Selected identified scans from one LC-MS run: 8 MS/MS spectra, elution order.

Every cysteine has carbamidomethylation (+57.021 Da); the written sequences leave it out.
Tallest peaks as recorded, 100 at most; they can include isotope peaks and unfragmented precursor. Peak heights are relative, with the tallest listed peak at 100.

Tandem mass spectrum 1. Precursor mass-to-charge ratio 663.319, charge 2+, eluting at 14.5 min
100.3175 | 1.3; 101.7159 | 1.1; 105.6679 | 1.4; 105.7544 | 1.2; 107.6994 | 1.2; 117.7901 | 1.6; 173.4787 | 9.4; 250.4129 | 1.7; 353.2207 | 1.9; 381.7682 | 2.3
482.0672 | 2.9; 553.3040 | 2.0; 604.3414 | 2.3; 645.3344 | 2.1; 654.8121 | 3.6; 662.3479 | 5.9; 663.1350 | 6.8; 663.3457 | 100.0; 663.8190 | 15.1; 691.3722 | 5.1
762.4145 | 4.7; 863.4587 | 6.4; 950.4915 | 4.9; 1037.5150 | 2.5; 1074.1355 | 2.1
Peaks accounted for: 604.3414 y6, 691.3722 y7 +S, 762.4145 y8 +A, 863.4587 y9 +T, 950.4915 y10 +S, 1037.5150 y11 +S, 654.8121 parent-17^2
Peptide: SSNSSTASASIASR [0.90]

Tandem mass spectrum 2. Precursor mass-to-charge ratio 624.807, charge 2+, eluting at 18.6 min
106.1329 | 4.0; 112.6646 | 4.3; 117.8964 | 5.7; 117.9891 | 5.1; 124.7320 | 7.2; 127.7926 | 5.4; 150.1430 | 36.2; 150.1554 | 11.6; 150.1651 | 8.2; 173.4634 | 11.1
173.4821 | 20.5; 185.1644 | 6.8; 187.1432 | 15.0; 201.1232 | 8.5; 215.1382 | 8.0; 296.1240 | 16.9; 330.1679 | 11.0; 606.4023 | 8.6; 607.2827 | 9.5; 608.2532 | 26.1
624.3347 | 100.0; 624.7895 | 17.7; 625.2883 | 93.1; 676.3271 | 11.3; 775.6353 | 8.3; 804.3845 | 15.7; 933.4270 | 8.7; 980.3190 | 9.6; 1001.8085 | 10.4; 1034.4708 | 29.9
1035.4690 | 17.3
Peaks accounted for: 676.3271 y6, 804.3845 y7 +Q, 933.4270 y8 +E, 1034.4708 y9 +T, 215.1382 b2 +TL, 187.1432 a2, 1035.4690 y9 M+1
Peptide: TLTEQEDASVR [0.90]

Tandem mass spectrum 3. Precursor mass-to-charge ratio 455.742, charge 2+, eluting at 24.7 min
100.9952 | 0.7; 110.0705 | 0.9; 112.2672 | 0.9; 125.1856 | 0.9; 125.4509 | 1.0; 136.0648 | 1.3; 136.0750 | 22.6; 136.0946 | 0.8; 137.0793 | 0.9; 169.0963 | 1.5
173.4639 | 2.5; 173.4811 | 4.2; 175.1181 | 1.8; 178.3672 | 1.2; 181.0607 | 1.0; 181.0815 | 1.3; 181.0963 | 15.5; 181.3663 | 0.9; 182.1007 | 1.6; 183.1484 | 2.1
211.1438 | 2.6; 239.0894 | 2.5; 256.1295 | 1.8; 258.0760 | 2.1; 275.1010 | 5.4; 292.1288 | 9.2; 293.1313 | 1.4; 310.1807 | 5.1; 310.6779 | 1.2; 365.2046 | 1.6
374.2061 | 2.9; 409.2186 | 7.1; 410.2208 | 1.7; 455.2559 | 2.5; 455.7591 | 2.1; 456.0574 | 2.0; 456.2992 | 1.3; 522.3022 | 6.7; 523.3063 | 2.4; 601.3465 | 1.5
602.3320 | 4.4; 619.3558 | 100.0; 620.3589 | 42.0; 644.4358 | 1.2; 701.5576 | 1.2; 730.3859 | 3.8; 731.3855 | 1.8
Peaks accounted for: 175.1181 y1 +R, 409.2186 y3 +YA, 522.3022 y4 +L, 619.3558 y5 +P, 310.1807 y5^2, 374.2061 y6^2 +Q, 292.1288 b2 +YQ, 602.3320 y5-17, 730.3859 y6-17, 275.1010 b2-17, 183.1484 internal-PL-28, 211.1438 internal-PL, 136.0750 Y immonium, 137.0793 Y immonium M+1, 293.1313 b2 M+1, 410.2208 y3 M+1, 523.3063 y4 M+1, 620.3589 y5 M+1, 731.3855 y6-17 M+1
Peptide: YQPLYAR [0.99]

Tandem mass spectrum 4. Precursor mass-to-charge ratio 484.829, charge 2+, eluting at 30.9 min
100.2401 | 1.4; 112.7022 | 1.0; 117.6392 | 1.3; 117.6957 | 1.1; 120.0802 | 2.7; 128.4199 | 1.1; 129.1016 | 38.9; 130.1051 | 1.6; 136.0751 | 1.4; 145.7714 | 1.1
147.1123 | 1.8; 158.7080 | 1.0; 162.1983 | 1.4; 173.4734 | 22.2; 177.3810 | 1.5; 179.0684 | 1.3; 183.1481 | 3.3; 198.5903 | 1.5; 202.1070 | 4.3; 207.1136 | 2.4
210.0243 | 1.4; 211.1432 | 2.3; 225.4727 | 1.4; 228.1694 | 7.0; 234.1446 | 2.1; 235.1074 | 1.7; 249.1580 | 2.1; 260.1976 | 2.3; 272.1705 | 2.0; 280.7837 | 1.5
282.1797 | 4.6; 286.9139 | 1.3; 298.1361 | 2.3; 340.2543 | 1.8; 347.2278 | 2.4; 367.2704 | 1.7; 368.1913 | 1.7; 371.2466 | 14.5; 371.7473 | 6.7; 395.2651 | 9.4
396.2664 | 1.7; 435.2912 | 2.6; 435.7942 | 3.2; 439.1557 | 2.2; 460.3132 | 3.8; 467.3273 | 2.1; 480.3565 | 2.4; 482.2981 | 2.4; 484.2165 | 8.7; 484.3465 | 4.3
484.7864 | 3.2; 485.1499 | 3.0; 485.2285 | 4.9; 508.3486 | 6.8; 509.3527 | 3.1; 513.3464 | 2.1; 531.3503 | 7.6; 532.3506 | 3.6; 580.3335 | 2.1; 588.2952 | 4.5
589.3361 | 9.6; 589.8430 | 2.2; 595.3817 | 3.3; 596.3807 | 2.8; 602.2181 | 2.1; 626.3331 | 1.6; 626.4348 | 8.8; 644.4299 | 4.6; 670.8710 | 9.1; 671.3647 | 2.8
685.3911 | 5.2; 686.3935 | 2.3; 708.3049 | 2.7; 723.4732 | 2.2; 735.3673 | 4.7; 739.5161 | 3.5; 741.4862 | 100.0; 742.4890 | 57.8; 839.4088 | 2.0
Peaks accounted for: 147.1123 y1 +K, 234.1446 y2 +S, 347.2278 y3 +L, 460.3132 y4 +L, 531.3503 y5 +A, 644.4299 y6 +I, 741.4862 y7 +P, 371.2466 y7^2, 435.2912 y8^2 +K, 228.1694 b2 +VK, 129.1016 y1-18, 723.4732 y7-18, 211.1432 b2-17, 282.1797 internal-PIA, 395.2651 internal-PIAL, 508.3486 internal-PIALL, 595.3817 internal-PIALLS, 130.1051 y1-18 M+1, 371.7473 y7^2 M+1, 396.2664 internal-PIAL M+1, 509.3527 internal-PIALL M+1, 532.3506 y5 M+1, 742.4890 y7 M+1
Peptide: VKPIALLSK [0.99]

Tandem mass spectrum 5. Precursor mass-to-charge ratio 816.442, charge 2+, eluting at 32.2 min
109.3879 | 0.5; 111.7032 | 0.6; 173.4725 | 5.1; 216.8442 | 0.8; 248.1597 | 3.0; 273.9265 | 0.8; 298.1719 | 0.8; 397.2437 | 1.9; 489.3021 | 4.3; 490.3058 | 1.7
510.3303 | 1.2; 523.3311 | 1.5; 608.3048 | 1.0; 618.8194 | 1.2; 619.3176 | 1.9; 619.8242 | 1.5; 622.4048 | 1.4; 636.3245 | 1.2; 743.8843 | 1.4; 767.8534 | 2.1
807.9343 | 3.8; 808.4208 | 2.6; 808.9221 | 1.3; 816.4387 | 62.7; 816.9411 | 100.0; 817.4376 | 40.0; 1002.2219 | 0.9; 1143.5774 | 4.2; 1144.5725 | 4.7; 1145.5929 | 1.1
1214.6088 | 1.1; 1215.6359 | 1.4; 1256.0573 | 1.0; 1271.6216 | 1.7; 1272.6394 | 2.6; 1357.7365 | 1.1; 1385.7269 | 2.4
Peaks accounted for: 248.1597 y2 +TK, 489.3021 y5 +AGI, 523.3311 b5, 622.4048 b6 +V, 1143.5774 b10, 1214.6088 b11 +A, 1271.6216 b12 +G, 636.3245 b12^2, 807.9343 parent-17^2, 816.4387 parent^2, 490.3058 y5 M+1, 816.9411 parent^2 M+1, 817.4376 parent^2 M+2, 1144.5725 b10 M+1
Peptide: RGPLVVYNEDAGITK [0.90]

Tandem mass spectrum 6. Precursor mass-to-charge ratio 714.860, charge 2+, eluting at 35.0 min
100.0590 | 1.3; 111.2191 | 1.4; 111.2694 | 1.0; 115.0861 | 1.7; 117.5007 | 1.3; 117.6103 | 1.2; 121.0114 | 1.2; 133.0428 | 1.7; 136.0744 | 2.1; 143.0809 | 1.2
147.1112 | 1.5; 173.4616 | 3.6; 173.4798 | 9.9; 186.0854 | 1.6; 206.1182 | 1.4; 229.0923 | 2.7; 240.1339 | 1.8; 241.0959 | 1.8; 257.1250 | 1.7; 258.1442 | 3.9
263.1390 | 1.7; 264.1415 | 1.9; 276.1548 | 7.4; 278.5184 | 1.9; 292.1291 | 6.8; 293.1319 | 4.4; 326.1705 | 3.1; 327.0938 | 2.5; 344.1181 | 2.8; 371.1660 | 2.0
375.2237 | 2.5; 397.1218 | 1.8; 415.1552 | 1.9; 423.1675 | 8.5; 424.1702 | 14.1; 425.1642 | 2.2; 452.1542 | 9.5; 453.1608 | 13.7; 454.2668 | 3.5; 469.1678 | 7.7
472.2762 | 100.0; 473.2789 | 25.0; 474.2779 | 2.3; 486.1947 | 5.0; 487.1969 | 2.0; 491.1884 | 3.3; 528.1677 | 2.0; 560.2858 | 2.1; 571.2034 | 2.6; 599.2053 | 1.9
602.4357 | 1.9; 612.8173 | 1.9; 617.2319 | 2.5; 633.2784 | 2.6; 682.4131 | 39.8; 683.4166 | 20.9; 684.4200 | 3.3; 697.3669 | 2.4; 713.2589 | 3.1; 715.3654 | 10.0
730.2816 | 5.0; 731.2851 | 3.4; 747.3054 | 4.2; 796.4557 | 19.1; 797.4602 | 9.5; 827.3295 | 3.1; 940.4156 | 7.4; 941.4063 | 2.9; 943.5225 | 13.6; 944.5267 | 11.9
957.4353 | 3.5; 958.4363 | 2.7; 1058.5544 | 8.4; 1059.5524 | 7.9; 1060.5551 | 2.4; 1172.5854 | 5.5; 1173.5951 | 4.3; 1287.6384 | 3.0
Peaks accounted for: 147.1112 y1 +K, 276.1548 y2 +E, 375.2237 y3 +V, 472.2762 y4 +P, 682.4131 y6 +PI, 796.4557 y7 +N, 943.5225 y8 +F, 1058.5544 y9 +D, 1172.5854 y10 +N, 143.0809 b2 +AA, 257.1250 b3 +N, 371.1660 b4 +N, 486.1947 b5 +D, 747.3054 b7 +FN, 957.4353 b9 +PI, 258.1442 y2-18, 454.2668 y4-18, 469.1678 b5-17, 730.2816 b7-17, 827.3295 b8-17, 940.4156 b9-17, 115.0861 a2, 186.0854 internal-AN, 229.0923 internal-NN, 326.1705 internal-PVE, 344.1181 internal-NND, 415.1552 internal-ANND, 491.1884 internal-NNDF, 473.2789 y4 M+1, 474.2779 y4 M+2, 487.1969 b5 M+1, 683.4166 y6 M+1, 684.4200 y6 M+2, 731.2851 b7-17 M+1, 797.4602 y7 M+1, 944.5267 y8 M+1, 958.4363 b9 M+1, 1059.5524 y9 M+1, 1060.5551 y9 M+2, 1173.5951 y10 M+1
Peptide: AANNDFNPIPVEK [0.99]

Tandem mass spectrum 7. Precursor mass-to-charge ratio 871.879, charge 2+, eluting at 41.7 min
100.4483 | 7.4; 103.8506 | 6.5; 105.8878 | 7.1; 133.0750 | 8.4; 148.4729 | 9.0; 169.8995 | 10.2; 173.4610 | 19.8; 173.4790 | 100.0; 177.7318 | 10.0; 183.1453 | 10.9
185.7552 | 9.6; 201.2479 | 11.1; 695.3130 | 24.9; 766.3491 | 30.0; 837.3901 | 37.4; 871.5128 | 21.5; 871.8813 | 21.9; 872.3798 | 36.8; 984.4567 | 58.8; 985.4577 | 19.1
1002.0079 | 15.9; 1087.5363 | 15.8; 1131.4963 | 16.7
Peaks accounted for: 695.3130 y6, 766.3491 y7 +A, 837.3901 y8 +A, 984.4567 y9 +F, 1131.4963 y10 +M[Oxidation], 871.8813 parent^2, 872.3798 parent^2 M+1, 985.4577 y9 M+1
Peptide: YGLDYM[Oxidation]FAACSTTAR [0.90]

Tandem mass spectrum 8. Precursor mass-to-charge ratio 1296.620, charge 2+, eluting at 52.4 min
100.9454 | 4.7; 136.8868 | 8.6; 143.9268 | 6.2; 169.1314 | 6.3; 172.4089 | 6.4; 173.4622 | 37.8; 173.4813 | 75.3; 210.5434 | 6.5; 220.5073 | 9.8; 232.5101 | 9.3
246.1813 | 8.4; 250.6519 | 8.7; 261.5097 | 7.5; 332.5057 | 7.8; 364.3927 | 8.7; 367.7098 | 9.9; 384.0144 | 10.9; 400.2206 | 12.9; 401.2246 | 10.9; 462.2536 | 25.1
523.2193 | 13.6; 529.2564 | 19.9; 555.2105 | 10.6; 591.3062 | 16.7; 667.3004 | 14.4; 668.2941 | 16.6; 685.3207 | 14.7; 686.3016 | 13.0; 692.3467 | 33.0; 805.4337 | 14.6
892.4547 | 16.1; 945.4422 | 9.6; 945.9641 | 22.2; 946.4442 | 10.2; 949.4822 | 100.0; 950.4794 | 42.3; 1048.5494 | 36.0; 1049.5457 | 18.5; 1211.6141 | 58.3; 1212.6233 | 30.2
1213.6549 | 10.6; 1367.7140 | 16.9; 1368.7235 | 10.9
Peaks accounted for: 246.1813 y2 +VK, 462.2536 y4 +TD, 591.3062 y5 +E, 692.3467 y6 +T, 805.4337 y7 +L, 892.4547 y8 +S, 949.4822 y9 +G, 1048.5494 y10 +V, 1211.6141 y11 +Y, 1367.7140 y13 +GV, 400.2206 b4, 529.2564 b5 +E, 685.3207 b7-18, 686.3016 b7-17, 945.4422 b9-18, 523.2193 internal-PYFD, 946.4442 b9-18 M+1, 950.4794 y9 M+1, 1049.5457 y10 M+1, 1212.6233 y11 M+1, 1368.7235 y13 M+1
Peptide: TAINESSPYFDGVYVGSLTETDVK [0.99]

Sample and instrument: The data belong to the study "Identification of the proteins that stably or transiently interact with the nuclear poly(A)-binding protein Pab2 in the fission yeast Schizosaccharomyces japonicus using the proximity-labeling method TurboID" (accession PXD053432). Taxon: Schizosaccharomyces japonicus. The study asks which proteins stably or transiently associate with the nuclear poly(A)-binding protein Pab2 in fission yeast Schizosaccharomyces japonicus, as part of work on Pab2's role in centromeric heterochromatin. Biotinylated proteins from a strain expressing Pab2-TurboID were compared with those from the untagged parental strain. Sample conditions: material: vegetative cells; genotype: Pab2-TurboID fusion; treatment: bait: Pab2-TurboID proximity labeling; extract: streptavidin enrichment of biotinylated proteins. Protease used: trypsin. Fragmentation by HCD; spectra measured on Orbitrap Fusion.